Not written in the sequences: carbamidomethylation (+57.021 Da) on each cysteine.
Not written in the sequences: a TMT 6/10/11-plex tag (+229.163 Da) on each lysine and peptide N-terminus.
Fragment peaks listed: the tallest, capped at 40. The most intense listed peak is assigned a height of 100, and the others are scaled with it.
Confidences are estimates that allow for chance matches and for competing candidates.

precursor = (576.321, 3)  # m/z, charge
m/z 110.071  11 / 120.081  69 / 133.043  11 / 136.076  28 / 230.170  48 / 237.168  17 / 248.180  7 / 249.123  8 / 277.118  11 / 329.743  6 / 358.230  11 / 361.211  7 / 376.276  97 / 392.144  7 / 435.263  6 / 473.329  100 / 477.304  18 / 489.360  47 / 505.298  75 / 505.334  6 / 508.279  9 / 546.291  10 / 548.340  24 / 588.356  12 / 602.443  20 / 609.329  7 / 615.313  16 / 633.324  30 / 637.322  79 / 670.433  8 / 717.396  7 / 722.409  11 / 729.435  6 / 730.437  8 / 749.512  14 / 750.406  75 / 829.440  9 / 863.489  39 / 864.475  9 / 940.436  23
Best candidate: MFEIIFEDPK
Certainty: 99%
Modifications: only the fixed ones | Calculated monoisotopic mass: 1725.9417 Da | Matched intensity: 60% | Bonds covered: 9 of 9 | From protein: Glutamate--tRNA ligase (EPRS1, A0ABI7W2Q3) | Position in protein: 1257-1266 | Organism: Felis catus | Observed mass: 1725.941 Da | Order taken from the database: none
Fragment annotation: 120.081 = immonium F, 230.170 = tag ion, 237.168 = y2²⁺, 249.123 = internal FE-CO, 277.118 = internal FE, 361.211 = b1, 376.276 = y1, 392.144 = internal FED, 473.329 = y2, 508.279 = b2, 588.356 = y3, 609.329 = a3, 637.322 = b3, 717.396 = y4, 722.409 = a4, 750.406 = b4, 863.489 = b5

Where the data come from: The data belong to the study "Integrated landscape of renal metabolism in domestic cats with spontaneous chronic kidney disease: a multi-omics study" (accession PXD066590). Sample species: Felis catus. Digestion of the proteins employed trypsin. Spectrometer: Orbitrap Fusion Lumos.